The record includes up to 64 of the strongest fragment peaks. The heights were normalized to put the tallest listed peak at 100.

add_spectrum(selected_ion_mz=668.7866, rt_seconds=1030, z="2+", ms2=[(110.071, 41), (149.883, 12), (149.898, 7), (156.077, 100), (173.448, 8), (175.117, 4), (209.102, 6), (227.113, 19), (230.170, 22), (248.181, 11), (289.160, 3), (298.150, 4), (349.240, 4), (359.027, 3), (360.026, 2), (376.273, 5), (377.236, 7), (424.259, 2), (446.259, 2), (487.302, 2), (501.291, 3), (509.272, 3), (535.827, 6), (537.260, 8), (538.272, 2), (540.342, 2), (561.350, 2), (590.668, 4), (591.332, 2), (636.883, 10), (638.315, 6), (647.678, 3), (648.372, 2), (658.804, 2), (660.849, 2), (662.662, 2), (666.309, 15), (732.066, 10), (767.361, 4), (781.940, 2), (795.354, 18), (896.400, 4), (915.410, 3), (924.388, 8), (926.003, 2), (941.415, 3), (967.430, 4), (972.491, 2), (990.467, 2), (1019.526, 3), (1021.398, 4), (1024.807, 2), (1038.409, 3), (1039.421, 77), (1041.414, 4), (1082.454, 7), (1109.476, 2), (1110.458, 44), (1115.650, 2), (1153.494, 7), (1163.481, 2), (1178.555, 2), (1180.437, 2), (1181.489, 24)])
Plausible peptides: {"(tmt)-FC(cam)EEEDAAH": 0.99}
Modified residues: a TMT 6/10/11-plex tag on the N-terminus and carbamidomethylation on C2; Elemental formula: C53[13C]4H82N13[15N]O21S; Precursor mass error: -1.3 ppm; Share of listed intensity explained: 70%
Marked peaks:
110.071,Imm-H
156.077,y1
209.102,y2-H2O
227.113,y2
230.170,intact tag
298.150,y3
349.240,a1
377.236,b1
509.272,a2
638.315,a3
666.309,b3
767.361,a4
795.354,b4
896.400,a5
924.388,b5
1039.421,b6
1110.458,b7
1153.494,a8
1163.481,b8-H2O
1181.489,b8

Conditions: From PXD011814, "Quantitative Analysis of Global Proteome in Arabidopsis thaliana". The sample is from Arabidopsis thaliana. The sample: material: seedling. The digesting enzyme was trypsin. Precursors were fragmented using HCD; instrument: Q Exactive.